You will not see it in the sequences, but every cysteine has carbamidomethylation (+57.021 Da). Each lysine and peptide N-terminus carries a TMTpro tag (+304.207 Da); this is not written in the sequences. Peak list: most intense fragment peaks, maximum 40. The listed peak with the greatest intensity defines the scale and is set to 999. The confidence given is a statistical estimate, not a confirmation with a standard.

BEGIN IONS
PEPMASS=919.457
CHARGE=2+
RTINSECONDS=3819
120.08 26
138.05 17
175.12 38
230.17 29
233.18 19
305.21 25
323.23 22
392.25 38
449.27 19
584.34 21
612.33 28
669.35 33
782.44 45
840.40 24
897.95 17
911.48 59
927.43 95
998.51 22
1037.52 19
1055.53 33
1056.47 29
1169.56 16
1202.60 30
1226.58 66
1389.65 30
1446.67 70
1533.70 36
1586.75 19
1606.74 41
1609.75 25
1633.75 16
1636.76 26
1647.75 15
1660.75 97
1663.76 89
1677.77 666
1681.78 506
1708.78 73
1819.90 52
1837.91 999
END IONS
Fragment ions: [(175.12, "y1"), (840.40, "y7"), (927.43, "y8"), (1056.47, "y9"), (1169.56, "y10"), (1226.58, "y11"), (1389.65, "y12"), (1446.67, "y13"), (392.25, "b1"), (449.27, "b2"), (612.33, "b3"), (669.35, "b4"), (782.44, "b5"), (911.48, "b6"), (998.51, "b7"), (1055.53, "b8"), (1202.60, "b9"), (1037.52, "b8-18"), (584.34, "a3"), (1837.91, "parent"), (120.08, "Imm-F"), (305.21, "whole tag")]
Possible identities:
#1 SGYGLESGFCTISR (confident, 99%)
Formula: C73[13C]7H125N19[15N]2O26S
Monoisotopic mass: 1836.9001 Da
Share of listed intensity explained: 50%
Backbone bonds with an ion: 10 of 13
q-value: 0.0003
Protein match: Cdc42 effector protein 1 (Cdc42ep1, A1A5P0)
Organism: Rattus norvegicus
Precursor neutral mass: 1836.899 Da

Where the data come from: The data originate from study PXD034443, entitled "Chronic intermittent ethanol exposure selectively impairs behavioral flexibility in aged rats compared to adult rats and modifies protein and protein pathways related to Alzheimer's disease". In terms of species, the sample is from Rattus norvegicus. The sample: material: hippocampus; time: aged (70 weeks old at start); tmt mix: ethanol gavage and water gavage rats; fraction: 2. Digestion of the proteins employed trypsin. Run on Q Exactive HF.